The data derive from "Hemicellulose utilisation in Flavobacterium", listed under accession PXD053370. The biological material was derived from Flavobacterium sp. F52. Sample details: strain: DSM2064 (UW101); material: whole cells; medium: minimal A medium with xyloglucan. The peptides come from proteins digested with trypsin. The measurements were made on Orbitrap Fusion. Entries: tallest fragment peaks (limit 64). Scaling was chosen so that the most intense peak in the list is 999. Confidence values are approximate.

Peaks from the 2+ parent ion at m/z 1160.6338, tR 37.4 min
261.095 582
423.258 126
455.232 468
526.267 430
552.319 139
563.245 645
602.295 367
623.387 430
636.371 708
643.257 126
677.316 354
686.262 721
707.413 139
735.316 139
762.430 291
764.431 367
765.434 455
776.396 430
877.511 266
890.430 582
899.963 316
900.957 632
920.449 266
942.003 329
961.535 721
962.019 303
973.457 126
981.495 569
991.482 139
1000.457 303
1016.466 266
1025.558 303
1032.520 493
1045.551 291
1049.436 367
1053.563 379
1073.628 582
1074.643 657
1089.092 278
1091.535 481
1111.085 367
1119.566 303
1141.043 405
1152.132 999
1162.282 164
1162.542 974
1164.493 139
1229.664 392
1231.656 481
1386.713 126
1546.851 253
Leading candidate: LTGQIFDDTKQPVIGANVYIK, very high
Precursor error: +2.4 ppm
Backbone bonds with an ion: 11 of 20
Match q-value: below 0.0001
Matched peaks:
| m/z | ion |
|---|---|
| 423.258 | y3 |
| 636.371 | y5 |
| 707.413 | y6 |
| 764.431 | y7 |
| 877.511 | y8 |
| 1073.628 | y10 |
| 1053.563 | y19^2 |
| 890.430 | b8 |
| 991.482 | b9 |
| 1119.566 | b10 |
| 899.963 | b17^2 |
| 973.457 | b9-18 |
| 1152.132 | p-17^2 |